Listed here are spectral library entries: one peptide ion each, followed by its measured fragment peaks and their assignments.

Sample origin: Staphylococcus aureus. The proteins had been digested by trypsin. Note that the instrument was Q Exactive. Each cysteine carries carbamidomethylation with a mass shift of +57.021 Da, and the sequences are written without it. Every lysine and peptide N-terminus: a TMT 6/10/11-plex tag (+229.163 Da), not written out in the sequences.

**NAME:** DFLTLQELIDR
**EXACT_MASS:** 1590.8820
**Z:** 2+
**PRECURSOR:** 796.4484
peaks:
	101.071; 6 = immonium Q
	102.055; 4 = immonium E
	112.087; 7 = immonium R-NH3
	116.071; 6
	120.081; 3 = immonium F
	157.108; 3 = y1-H2O+
	158.056; 3
	158.092; 9 = y1-NH3+
	175.119; 100 = y1+
	186.153; 3
	188.159; 4
	215.139; 3 = internal LT
	229.118; 2 = internal ID
	230.170; 26 = intact tag
	242.150; 6 = internal LQ
	248.180; 5
	258.108; 9 = internal QE
	273.119; 13 = y2-NH3+
	273.212; 11
	290.145; 7 = y2+
	343.197; 3 = internal TLQ
	345.197; 52 = b1+
	371.192; 7 = internal LQE
	386.203; 5 = y3-NH3+
	403.229; 5 = y3+
	410.244; 3
	464.270; 16 = a2+
	472.240; 3 = internal TLQE
	484.276; 2 = internal LQEL
	492.265; 32 = b2+
	499.287; 3 = y4-NH3+
	529.354; 3
	577.354; 9 = a3+
	585.323; 3
	605.349; 33 = b3+
	642.438; 3
	645.356; 6 = y5+
	662.365; 5
	678.403; 4 = a4+
	688.386; 18 = b4-H2O+
	706.397; 45 = b4+
	713.476; 4
	756.386; 3 = y6-NH3+
	773.413; 8 = y6+
	791.486; 5 = a5+
	801.470; 18 = b5-H2O+
	819.480; 29 = b5+
	836.507; 5
	886.499; 14 = y7+
	919.542; 4 = a6+
	947.539; 25 = b6+
	987.546; 26 = y8+
	1031.620; 25
	1048.587; 5 = a7+
	1076.582; 48 = b7+
	1100.630; 18 = y9+
	1189.665; 16 = b8+
	1247.699; 44 = y10+
	1302.750; 3 = b9+
	1362.726; 16
	1416.742; 5
	1417.774; 14 = b10+
	1433.762; 30
	1573.877; 13
$$$$
Match confidence: almost certain

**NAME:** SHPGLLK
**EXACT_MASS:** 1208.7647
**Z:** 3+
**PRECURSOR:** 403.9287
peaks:
	101.071; 2
	110.072; 36 = immonium H
	111.056; 2
	116.071; 2
	120.081; 2
	136.076; 2
	155.082; 45 = internal PG
	158.093; 3
	173.150; 4
	175.119; 9
	175.156; 3
	176.160; 5
	188.160; 2
	204.632; 2
	230.170; 43 = intact tag
	240.171; 7
	247.197; 3
	248.181; 9
	268.166; 17 = internal PGL
	274.722; 2
	287.192; 2
	289.207; 10 = a1+
	299.192; 8
	304.160; 4
	316.199; 2
	316.218; 2
	317.202; 49 = b1+
	353.255; 2
	359.250; 2 = y1-NH3+
	375.272; 2
	376.276; 68 = y1+
	382.237; 2
	392.261; 3
	408.256; 5
	424.251; 3
	426.266; 66 = a2+
	433.204; 3
	436.251; 15 = b2-H2O+
	453.258; 3
	454.261; 100 = b2+
	464.325; 2
	488.356; 2
	489.360; 72 = y2+
	490.286; 2
	511.283; 3
	546.288; 3
	551.314; 5 = b3+
	559.433; 2
	580.340; 4 = a4+
	587.428; 2
	602.444; 23 = y3+
	608.335; 39 = b4+
	648.432; 3
	659.465; 53 = y4+
	672.518; 3
	693.425; 9 = a5+
	700.511; 3
	721.419; 6 = b5+
	756.518; 10 = y5+
	771.586; 2
	799.581; 3
	806.559; 19
	816.606; 2
	928.643; 4
$$$$
Match confidence: almost certain